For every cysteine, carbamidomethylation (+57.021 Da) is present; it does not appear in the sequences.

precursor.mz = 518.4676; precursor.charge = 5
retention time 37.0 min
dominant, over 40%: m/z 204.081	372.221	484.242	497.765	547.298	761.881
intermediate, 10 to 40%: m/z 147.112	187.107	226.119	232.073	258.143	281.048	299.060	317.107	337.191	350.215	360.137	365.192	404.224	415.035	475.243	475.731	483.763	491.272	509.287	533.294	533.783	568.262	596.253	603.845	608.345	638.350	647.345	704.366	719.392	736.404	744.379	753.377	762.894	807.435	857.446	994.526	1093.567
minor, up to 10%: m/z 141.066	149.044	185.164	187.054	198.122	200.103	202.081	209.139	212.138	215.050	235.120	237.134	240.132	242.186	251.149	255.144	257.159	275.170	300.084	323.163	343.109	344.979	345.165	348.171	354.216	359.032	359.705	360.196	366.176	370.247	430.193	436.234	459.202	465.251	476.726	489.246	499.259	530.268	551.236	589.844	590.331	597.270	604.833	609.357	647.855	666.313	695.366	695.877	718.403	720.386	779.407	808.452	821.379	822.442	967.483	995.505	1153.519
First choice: KLQCVDLHVISNDVCAQVHPQK
Confidence: 0.99
Share of listed intensity explained: 71%
Cleavages seen: 19 of 21
Protein: Prostate-specific antigen (KLK3, P07288)
Protein positions: 170-191
Neutral mass: 2587.302 Da
Residues the ladder does not order: K1-L2, V5-D6
Fragment matches: y1 (147.11) | PQ-28 internal (198.12) | AQ internal (200.10) | SN internal (202.08) | CA-28 internal (204.08) | HV-28 internal (209.14) | PQ internal (226.12) | CA internal (232.07) | HP internal (235.12) | HV internal (237.13) | b2 (242.19) | LH internal (251.15) | y4^2 (255.14) | y2-18 (257.16) | y2-17 (258.14) | y2 (275.17) | SND internal (317.11) | y8^3 (323.16) | LHV internal (350.22) | y6-17^2 (360.20) | b9^3 (365.19) | DLH internal (366.18) | b3 (370.25) | y3 (372.22) | y7^2 (404.22) | ISND internal (430.19) | VCAQ internal (459.20) | y8-17^2 (475.73) | y8^2 (484.24) | b8-17^2 (489.25) | y4-18 (491.27) | b8^2 (497.77) | y13^3 (499.26) | y4 (509.29) | b4 (530.27) | y9^2 (533.78) | b9^2 (547.30) | b10^2 (603.85) | y5 (608.35) | b11-18^2 (638.35) | b11^2 (647.35) | b12-18^2 (695.37) | b12^2 (704.37) | y6-17 (719.39) | y6 (736.40) | b6 (744.38) | b13-17^2 (753.38) | b13^2 (761.88) | y7 (807.44) | b7 (857.45) | y8 (967.48) | b8 (994.53) | b9 (1093.57)

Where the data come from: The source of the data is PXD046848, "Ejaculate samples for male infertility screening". Sample origin: Homo sapiens. The study compares the proteome of whole ejaculate with the proteomes of seminal plasma and spermatozoa separated from the same ejaculate. The aim is to judge whether ejaculate can serve as a simple specimen for protein markers of male fertility. Semen came from three healthy normozoospermic fertile donors; each fraction was measured by label-free shotgun proteomics with technical replicate injections. Sample details: material: spermatozoa; clinical group: healthy normozoospermic fertile. Proteins were subjected to digestion with trypsin. Which instrument? Q Exactive HF.